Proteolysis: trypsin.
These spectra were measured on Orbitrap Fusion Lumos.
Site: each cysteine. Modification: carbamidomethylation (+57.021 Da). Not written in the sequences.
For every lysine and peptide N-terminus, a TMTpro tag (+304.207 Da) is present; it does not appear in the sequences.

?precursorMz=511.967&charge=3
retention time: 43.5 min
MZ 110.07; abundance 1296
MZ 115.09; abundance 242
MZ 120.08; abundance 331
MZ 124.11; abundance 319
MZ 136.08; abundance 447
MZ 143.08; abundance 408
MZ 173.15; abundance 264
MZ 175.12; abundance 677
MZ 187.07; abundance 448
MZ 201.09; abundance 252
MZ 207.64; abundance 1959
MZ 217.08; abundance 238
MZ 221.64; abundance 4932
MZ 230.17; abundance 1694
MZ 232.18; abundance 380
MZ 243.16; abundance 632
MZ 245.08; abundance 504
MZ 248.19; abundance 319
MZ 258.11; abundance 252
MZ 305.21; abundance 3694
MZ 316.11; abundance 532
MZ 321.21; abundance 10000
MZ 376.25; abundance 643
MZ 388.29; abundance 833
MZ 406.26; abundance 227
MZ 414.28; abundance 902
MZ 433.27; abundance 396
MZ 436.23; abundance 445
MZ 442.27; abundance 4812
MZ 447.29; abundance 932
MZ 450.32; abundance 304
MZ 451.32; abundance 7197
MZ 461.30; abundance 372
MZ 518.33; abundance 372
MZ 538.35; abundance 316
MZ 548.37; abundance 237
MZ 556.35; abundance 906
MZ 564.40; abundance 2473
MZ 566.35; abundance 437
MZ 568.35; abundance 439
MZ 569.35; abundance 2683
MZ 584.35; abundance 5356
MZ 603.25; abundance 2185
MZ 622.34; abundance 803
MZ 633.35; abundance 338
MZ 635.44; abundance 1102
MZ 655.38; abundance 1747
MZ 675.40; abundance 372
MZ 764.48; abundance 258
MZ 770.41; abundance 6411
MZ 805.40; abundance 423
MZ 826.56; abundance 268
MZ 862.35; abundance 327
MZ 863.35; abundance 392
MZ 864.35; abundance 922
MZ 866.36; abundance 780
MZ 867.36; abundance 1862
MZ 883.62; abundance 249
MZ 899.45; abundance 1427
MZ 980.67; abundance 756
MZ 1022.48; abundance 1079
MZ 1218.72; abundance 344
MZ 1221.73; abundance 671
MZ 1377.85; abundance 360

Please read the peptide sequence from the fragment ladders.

In neutral form, the 3+ precursor at m/z 511.967 has a mass of 1532.879 Da.

y ions in order from the C-terminus, measured from water plus a proton (19.018):
y1 451.32: +432.30 = K(+304.21)
y2 564.40: +113.08 = L/I
y3 635.44: +71.04 = A
y4 764.48: +129.04 = E
Spacing between the final y ion and MH+: 769.41 = an unassigned stretch

b series, N-terminal residue first, counted from a proton (1.007):
b1 442.27: +441.26 = H with the terminal +304.21
b3 584.35: +142.08 = a gap consistent with A + A
b4 655.38: +71.03 = A
b5 770.41: +115.03 = D
b6 899.45: +129.04 = E
The gap from the last b ion to the whole peptide (MH+, less water) is 616.43, which corresponds to an unassigned stretch

Partial sequence: H[gap 142.08]ADEALK. L = Leu or Ile.

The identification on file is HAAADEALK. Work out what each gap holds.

AA weighs 142.074, for the gap of 142.08.
The peptide's calculated mass is 1532.881 Da.

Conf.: 0.99
Peak assignments:
110.07,H immonium
115.09,internal-AA-28
143.08,internal-AA
187.07,internal-AD
201.09,internal-EA
217.08,internal-DE-28
221.64,b1^2
245.08,internal-DE
258.11,internal-AAD
305.21,cleaved tag
316.11,internal-ADE
414.28,a1
442.27,b1
451.32,y1
556.35,a3
564.40,y2
584.35,b3
635.44,y3
655.38,b4
764.48,y4
770.41,b5
899.45,b6